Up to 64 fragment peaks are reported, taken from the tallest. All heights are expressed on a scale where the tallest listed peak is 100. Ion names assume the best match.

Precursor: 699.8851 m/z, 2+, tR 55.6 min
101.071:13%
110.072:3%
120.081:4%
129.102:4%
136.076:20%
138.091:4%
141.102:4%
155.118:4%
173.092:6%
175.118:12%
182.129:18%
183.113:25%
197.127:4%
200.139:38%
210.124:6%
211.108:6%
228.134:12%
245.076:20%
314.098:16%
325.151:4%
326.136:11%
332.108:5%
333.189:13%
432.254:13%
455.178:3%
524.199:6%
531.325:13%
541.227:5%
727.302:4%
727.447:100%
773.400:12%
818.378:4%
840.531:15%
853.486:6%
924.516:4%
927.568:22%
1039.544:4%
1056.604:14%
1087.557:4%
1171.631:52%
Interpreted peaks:
175.118  y1
333.189  y3
432.254  y4
531.325  y5
727.447  y7
840.531  y8
927.568  y9
1056.604  y10
1171.631  y11
228.134  b2
210.124  b2-18
211.108  b2-17
325.151  b3-18
326.136  b3-17
455.178  b4-17
541.227  b5-18
101.071  a1
200.139  a2
197.127  int PV
245.076  int DE
314.098  int DES-18
332.108  int DES
Candidate: QVDESLPVVVTGR (99%)
Modified residues: none
Monoisotopic mass: 1397.7514 Da
Mass error: +3.0 ppm
Explained intensity: 75%
Precursor neutral mass: 1397.756 Da

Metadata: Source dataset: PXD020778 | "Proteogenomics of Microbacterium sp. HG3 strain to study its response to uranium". The origin of the sample is Microbacterium sp. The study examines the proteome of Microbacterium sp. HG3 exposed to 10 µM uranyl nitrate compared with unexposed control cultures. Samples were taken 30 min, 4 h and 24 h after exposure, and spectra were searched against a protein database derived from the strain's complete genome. Experimental condition: strain: HG3. The protease used was trypsin. Data were collected on Q Exactive HF.